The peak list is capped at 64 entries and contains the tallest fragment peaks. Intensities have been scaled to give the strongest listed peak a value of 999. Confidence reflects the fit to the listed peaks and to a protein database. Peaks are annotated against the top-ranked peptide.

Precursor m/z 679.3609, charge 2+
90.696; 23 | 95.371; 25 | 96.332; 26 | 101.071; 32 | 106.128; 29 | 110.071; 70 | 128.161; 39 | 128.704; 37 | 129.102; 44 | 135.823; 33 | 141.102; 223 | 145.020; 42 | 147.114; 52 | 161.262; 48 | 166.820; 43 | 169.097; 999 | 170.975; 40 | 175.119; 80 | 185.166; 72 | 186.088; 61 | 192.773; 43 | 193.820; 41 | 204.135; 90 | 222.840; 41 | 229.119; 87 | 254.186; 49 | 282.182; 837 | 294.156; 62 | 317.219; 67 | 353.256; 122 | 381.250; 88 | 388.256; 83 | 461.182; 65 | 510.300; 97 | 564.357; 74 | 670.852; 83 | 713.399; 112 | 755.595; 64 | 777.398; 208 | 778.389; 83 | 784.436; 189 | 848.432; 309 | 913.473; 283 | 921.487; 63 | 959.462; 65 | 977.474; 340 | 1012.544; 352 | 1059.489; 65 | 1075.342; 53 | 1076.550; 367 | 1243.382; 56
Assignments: y1 +K at 147.114, y2 +G at 204.135, y3 +L at 317.219, y4 +A at 388.256, y8 at 777.398, y9 +A at 848.432, y10 +E at 977.474, y11 +V at 1076.550, b2 +PA at 169.097, b3 +I at 282.182, b4 +V at 381.250, y1-H2O at 129.102, y8-CH4SO at 713.399, y9-CH4SO at 784.436, y10-CH4SO at 913.473, y10-H2O at 959.462, y11-CH4SO at 1012.544, a2 at 141.102, a3 at 254.186, a4 at 353.256, precursor-NH3(2+) at 670.852, internal-AGG at 186.088, internal-VE at 229.119, imm(Q) at 101.071
Suggested sequence: PAIVEAGGM(+15.99)QALGK 99%
Modifications: oxidation on M9; Precursor mass error: +0.1 ppm; Explained intensity: 78%; Bonds covered: 9 of 13; From protein: Junction plakoglobin (JUP, P14923); Taxon: Homo sapiens; Observed mass: 1356.707 Da; Order not fixed by the main ion series: P1-A2, G7-Q10

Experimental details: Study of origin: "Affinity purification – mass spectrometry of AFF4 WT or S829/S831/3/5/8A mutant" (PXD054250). Material from Homo sapiens was analysed. Experimental condition: strain: HEK293T; material: cells; treatment: insulin; dose: 100 nM; time: 30 min; extract: anti-FLAG immunoprecipitation. Protease for the digest: trypsin. Analysis was carried out on Orbitrap Fusion Lumos. Where isotope peaks gave a fragment's charge, it was converted to its singly charged m/z.